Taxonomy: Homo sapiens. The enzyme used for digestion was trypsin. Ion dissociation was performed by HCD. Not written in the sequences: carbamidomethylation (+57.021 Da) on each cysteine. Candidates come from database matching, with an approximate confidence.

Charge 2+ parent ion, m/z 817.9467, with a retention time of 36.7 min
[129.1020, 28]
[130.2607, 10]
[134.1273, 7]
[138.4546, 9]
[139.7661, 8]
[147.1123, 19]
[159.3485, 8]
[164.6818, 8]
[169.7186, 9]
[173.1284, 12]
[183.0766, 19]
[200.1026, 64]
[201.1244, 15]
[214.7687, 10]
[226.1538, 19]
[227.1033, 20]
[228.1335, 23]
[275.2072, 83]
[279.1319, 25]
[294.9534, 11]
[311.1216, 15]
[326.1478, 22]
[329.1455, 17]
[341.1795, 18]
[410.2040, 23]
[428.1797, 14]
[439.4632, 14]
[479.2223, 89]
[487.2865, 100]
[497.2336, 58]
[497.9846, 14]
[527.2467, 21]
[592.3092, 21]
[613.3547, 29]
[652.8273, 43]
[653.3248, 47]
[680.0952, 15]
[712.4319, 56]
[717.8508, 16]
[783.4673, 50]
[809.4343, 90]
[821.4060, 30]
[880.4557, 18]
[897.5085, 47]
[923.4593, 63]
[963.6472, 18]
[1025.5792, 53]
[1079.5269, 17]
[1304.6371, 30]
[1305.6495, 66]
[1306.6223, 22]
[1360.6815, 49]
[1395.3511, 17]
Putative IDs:
1. (pyro)-QALNSIQNAPKPDKK	almost certain
Theoretical neutral mass: 1633.8788 Da; Error: +0.0 ppm; Matched intensity: 61%; Taxon: Homo sapiens; Neutral mass: 1633.879 Da; Residues the ladder does not order: Q1-A2, L3-N4, P10-K11, P12-D13
Peaks accounted for:
* 147.1123 = y1
* 275.2072 = y2
* 487.2865 = y4
* 712.4319 = y6
* 783.4673 = y7
* 897.5085 = y8
* 1025.5792 = y9
* 613.3547 = y11²⁺
* 183.0766 = b2
* 410.2040 = b4
* 497.2336 = b5
* 923.4593 = b9
* 1360.6815 = b13
* 129.1020 = y1-H2O
* 279.1319 = b3-NH3
* 479.2223 = b5-H2O
* 592.3092 = b6-H2O
* 809.4343 = precursor-NH3²⁺
* 173.1284 = int. SI-CO
* 201.1244 = int. SI
* 226.1538 = int. PK
* 228.1335 = int. LN
* 341.1795 = int. KPD